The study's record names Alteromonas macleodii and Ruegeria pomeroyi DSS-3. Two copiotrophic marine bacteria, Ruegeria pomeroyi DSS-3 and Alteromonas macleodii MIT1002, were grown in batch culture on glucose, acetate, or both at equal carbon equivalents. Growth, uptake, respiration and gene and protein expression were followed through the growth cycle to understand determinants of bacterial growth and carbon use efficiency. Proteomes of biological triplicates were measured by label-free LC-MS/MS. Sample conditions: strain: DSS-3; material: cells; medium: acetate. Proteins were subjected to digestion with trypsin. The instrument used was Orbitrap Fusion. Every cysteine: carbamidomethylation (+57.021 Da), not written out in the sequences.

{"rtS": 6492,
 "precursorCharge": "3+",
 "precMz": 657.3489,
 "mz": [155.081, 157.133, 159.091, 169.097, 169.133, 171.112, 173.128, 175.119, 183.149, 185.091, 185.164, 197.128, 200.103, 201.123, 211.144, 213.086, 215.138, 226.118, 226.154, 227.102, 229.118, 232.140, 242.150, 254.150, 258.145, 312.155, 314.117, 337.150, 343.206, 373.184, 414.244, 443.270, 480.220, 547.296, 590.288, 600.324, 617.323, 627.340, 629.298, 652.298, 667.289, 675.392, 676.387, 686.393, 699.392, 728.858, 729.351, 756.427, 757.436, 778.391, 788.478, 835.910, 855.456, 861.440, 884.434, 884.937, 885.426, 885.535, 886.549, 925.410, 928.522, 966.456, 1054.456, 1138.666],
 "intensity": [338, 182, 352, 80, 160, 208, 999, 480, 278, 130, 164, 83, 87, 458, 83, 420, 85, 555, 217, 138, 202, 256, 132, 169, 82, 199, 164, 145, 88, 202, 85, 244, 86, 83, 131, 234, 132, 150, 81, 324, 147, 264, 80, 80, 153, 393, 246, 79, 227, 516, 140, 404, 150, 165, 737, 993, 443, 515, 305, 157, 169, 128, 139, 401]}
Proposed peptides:
  QAMEPQFPGVPLSVWRK (fairly high)
PTMs: none
Molecular formula: C91H140N24O23S
Theoretical neutral mass: 1969.0244 Da
Share of listed intensity explained: 15%
Cleavages seen: 5 of 16
Taxon: Ruegeria pomeroyi
Interpreted peaks:
159.091  Imm-W
200.103  b2
314.117  b3-NH3
443.270  y7^2+
667.289  b6-H2O
675.392  y5
788.478  y6
885.535  y7
1138.666  y10